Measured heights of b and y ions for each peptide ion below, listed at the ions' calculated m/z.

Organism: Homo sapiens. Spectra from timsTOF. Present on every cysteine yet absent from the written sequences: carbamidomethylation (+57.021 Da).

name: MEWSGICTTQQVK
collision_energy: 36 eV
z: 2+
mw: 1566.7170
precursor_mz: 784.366
Mz: [374.240, 447.170, 534.202, 591.223, 603.346, 704.307, 704.394, 864.338, 864.424, 965.386, 977.508, 1034.530, 1121.562, 1307.641]
abundance: [475, 1000, 970, 396, 891, 782, 664, 515, 634, 891, 505, 802, 574, 555]
label: ["y3+", "b3+", "b4+", "b5+", "y5+", "b6+", "y6+", "b7+", "y7+", "b8+", "y8+", "y9+", "y10+", "y11+"]

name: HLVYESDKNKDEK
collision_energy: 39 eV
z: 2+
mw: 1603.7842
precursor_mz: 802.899
Mz: [251.150, 350.219, 391.182, 513.282, 633.320, 642.325, 729.357, 844.384, 963.474, 972.479, 1086.521, 1092.517, 1255.580, 1329.643, 1354.649, 1458.686]
abundance: [813, 619, 873, 568, 263, 831, 593, 568, 1000, 373, 305, 619, 491, 559, 1000, 398]
label: ["b2+", "b3+", "y3+", "b4+", "y5+", "b5+", "b6+", "b7+", "y8+", "b8+", "b9+", "y9+", "y10+", "b11+", "y11+", "b12+"]

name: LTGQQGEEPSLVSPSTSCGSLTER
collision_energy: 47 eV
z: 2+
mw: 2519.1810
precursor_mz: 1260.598
Mz: [822.377, 843.384, 1194.542, 1239.622, 1281.574, 1326.654, 1677.811, 1698.818]
abundance: [952, 506, 675, 675, 650, 458, 446, 1000]
label: ["y7+", "b8+", "y11+", "b12+", "y12+", "b13+", "y16+", "b17+"]

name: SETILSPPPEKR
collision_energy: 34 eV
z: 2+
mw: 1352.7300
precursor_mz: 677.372
Mz: [303.214, 318.130, 431.214, 529.309, 544.298, 626.362, 631.330, 723.415, 810.447, 825.435, 923.531, 1036.615, 1137.663]
abundance: [159, 255, 425, 238, 159, 266, 213, 1000, 195, 263, 241, 170, 153]
label: ["y2+", "b3+", "b4+", "y4+", "b5+", "y5+", "b6+", "y6+", "y7+", "b8+", "y8+", "y9+", "y10+"]

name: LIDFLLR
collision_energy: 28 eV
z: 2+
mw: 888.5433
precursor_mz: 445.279
Mz: [227.175, 342.202, 489.271, 602.355, 663.382, 776.466]
abundance: [267, 238, 79, 143, 1000, 255]
label: ["b2+", "b3+", "b4+", "b5+", "y5+", "y6+"]

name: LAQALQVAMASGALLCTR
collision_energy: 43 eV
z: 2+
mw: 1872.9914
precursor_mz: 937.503
Mz: [384.224, 436.197, 497.308, 549.281, 625.367, 662.365, 724.435, 733.403, 790.424, 795.472, 877.456, 926.513, 948.493, 997.550, 1079.534, 1084.582, 1150.571, 1212.641, 1249.639, 1377.698, 1438.809, 1490.782]
abundance: [648, 328, 750, 1000, 344, 383, 406, 242, 398, 492, 359, 812, 234, 422, 750, 344, 258, 414, 523, 562, 250, 469]
label: ["b4+", "y3+", "b5+", "y4+", "b6+", "y5+", "b7+", "y6+", "y7+", "b8+", "y8+", "b9+", "y9+", "b10+", "y10+", "b11+", "y11+", "b13+", "y12+", "y13+", "b15+", "y14+"]

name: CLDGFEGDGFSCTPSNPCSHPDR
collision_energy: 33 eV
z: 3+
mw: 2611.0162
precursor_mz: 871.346
Mz: [274.122, 387.199, 389.149, 434.690, 446.170, 491.712, 535.228, 583.754, 593.239, 634.278, 722.281, 757.809, 771.320, 859.854, 868.373, 894.330, 917.368, 945.878, 951.351, 982.416, 1010.400, 1069.448, 1083.934, 1112.445, 1166.501, 1169.958, 1226.500, 1345.482, 1446.530]
abundance: [277, 363, 230, 535, 223, 441, 320, 512, 254, 285, 289, 254, 105, 449, 1000, 328, 410, 285, 285, 352, 301, 266, 172, 254, 418, 336, 398, 262, 371]
label: ["b2+", "y3+", "b3+", "y7++", "b4+", "y8++", "y9++", "y10++", "b5+", "y11++", "b6+", "y13++", "y6+", "y15++", "y7+", "b8+", "y16++", "y17++", "b9+", "y8+", "y18++", "y9+", "y19++", "y20++", "y10+", "y21++", "y22++", "b12+", "b13+"]

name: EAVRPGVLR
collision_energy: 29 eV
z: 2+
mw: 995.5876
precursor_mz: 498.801
Mz: [201.087, 288.203, 387.271, 444.293, 456.257, 541.346, 610.331, 709.399, 822.483]
abundance: [266, 270, 371, 316, 536, 1000, 186, 591, 663]
label: ["b2+", "y2+", "y3+", "y4+", "b4+", "y5+", "b6+", "b7+", "b8+"]

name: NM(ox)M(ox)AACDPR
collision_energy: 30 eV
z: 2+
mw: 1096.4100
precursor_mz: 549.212
Mz: [262.086, 272.172, 387.199, 409.121, 480.158, 547.229, 551.195, 618.266, 689.304, 711.226, 826.253, 836.339]
abundance: [588, 1000, 276, 250, 257, 227, 247, 169, 529, 169, 542, 367]
label: ["b2+", "y2+", "y3+", "b3+", "b4+", "y4+", "b5+", "y5+", "y6+", "b6+", "b7+", "y7+"]

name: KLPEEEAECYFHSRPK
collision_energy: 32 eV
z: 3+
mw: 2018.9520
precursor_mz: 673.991
Mz: [242.186, 244.153, 487.299, 543.742, 624.358, 771.426, 841.367, 889.894, 926.447, 946.436, 1094.520]
abundance: [631, 1000, 380, 339, 339, 246, 438, 661, 784, 959, 269]
label: ["b2+", "y4++", "y4+", "b9++", "y5+", "y6+", "y13++", "y14++", "b8+", "y15++", "y8+"]